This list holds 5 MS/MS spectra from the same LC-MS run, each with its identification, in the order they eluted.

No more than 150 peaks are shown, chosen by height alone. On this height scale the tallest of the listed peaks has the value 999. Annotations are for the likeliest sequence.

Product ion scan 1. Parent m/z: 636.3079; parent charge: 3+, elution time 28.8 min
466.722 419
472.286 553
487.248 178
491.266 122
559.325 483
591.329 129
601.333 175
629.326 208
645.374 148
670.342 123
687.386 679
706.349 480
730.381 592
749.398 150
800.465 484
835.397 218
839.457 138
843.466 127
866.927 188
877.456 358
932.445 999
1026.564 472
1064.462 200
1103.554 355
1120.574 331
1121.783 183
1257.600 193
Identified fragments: 730.381 (y6), 472.286 (y4), 1103.554 (y10-NH3), 1120.574 (y10), 629.326 (y11++), 1064.462 (b10), 1257.600 (y11), 866.927 (y15++), 601.333 (y5), 843.466 (y7)
Hits:
#1 SSSM[+15.9949]IQHGGYLEEPSIR - very likely
Monoisotopic mass: 1905.8891 Da | Residues whose order the peaks leave open: S3-Q6, G8-Y10, P14-R17
Another precursor seems to contribute: APLTAHASQPEIQSSLPR/3 at m/z 635.01, with 559.325 (y5), 591.329 (b6), 687.386 (y6), 749.398 (b8), 800.465 (y7), 877.456 (b9), 1026.564 (y9)

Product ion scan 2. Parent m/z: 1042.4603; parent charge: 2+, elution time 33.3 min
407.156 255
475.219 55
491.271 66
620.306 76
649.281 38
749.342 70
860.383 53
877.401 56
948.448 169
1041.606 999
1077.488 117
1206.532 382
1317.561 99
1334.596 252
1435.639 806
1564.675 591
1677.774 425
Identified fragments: 1435.639 (y12), 1564.675 (y13), 1677.774 (y14), 1206.532 (y10), 407.156 (b3), 1334.596 (y11), 948.448 (y8), 1077.488 (y9), 1317.561 (b11-H2O), 620.306 (y5), 749.342 (y6), 491.271 (y4), 877.401 (y7), 860.383 (b7-H2O), 649.281 (b5)
Hits:
#1 YNELETQEEAQEETGWK - near certain
Monoisotopic mass: 2082.9018 Da | Residues whose order the peaks leave open: Y1-E3, T14-K17

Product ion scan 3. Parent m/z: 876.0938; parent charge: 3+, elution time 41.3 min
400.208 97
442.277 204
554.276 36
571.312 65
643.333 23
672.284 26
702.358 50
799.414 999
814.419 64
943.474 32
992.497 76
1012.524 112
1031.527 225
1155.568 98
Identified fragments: 799.414 (y7), 442.277 (y4), 1012.524 (y9), 400.208 (y7++), 571.312 (y5), 814.419 (b7), 702.358 (y6)
Hits:
#1 LISELEELEGENEENVPMEPGIR - very likely
Monoisotopic mass: 2625.2480 Da | Residues whose order the peaks leave open: L1-E7, L8-E14, N15-V16, P20-R23

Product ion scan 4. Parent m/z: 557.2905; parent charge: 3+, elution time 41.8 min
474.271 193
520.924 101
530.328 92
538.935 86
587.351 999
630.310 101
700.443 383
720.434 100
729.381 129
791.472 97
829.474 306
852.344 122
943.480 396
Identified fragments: 587.351 (y5), 700.443 (y6), 829.474 (y7), 530.328 (y4)
Hits:
#1 YYDLSAQELGELIR - very likely
Monoisotopic mass: 1668.8359 Da | Residues whose order the peaks leave open: Y1-Q7, E11-R14
Another precursor seems to contribute: KLEDSGVFADLFVVK/3 at m/z 556.31, with 630.310 (b6), 720.434 (y6), 729.381 (b7), 791.472 (y7)

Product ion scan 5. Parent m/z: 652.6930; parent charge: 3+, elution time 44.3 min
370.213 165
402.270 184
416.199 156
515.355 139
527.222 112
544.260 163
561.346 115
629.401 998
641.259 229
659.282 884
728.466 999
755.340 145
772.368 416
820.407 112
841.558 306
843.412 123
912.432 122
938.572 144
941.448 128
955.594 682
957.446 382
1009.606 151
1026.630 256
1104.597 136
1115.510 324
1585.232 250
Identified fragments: 728.466 (y7), 629.401 (y6), 955.594 (y9), 1115.510 (b12), 1026.630 (y10), 402.270 (y4), 1009.606 (y10-NH3), 938.572 (y9-NH3), 515.355 (y5)
Hits:
#1 GTPGFNGADLANLVNIAAIK - very likely
Monoisotopic mass: 1955.0476 Da | Residues whose order the peaks leave open: G1-L10, A17-K20

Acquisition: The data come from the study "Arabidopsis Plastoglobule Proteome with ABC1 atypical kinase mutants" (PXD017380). Sample: Arabidopsis thaliana. The sample: strain: Col-0; time: 2.5 weeks growth; medium: soil, 16 hour photoperiod. The digestion used trypsin. Data were collected on Q Exactive.